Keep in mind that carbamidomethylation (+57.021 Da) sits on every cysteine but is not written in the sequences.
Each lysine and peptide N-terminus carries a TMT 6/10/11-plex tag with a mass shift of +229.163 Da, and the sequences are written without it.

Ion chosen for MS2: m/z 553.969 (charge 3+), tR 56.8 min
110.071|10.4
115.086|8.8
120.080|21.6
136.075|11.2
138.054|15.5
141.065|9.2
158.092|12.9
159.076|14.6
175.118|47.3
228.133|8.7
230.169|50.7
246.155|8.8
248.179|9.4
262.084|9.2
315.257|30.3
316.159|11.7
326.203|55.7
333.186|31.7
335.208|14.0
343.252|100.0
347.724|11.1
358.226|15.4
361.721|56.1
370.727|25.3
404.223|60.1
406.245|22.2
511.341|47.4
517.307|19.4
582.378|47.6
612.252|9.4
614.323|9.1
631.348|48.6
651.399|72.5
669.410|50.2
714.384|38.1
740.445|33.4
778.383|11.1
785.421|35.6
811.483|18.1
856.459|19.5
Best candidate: IPAASAAAM[Oxidation]NLASAR, 99%
Modifications: oxidation on M9
Explained intensity: 75%
Backbone bonds with an ion: 13 of 14
From protein: Serine/arginine repetitive matrix protein 2 (Srrm2, Q8BTI8)
Protein's organism: Mus musculus
Observed mass: 1658.885 Da
Order not shown by the fragments: P2-A3
Fragment annotation:
internal-AS-H2O	141.065
y1-NH3	158.092
internal-AS	159.076
y1	175.118
internal-NL	228.133
whole tag	230.169
y2	246.155
internal-M[Oxidation]N	262.084
a1	315.257
y3-NH3	316.159
y3	333.186
b1	343.252
y4	404.223
b3	511.341
y5	517.307
b4	582.378
y6-NH3	614.323
y6	631.348
b5-H2O	651.399
b5	669.410
y7-CH4SO	714.384
b6	740.445
y7	778.383
y8-CH4SO	785.421
b7	811.483
y9-CH4SO	856.459

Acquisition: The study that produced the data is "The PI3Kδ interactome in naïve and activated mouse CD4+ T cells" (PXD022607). The sample derives from Mus musculus. The sample: material: CD4+ T cell blasts; extract: streptavidin affinity purification; mixed: p110δ-AviTag vs control pull-down, unstimulated vs TCR-stimulated. Digestion enzyme: trypsin. For these measurements the instrument was Q Exactive Plus and fragmentation was done by HCD.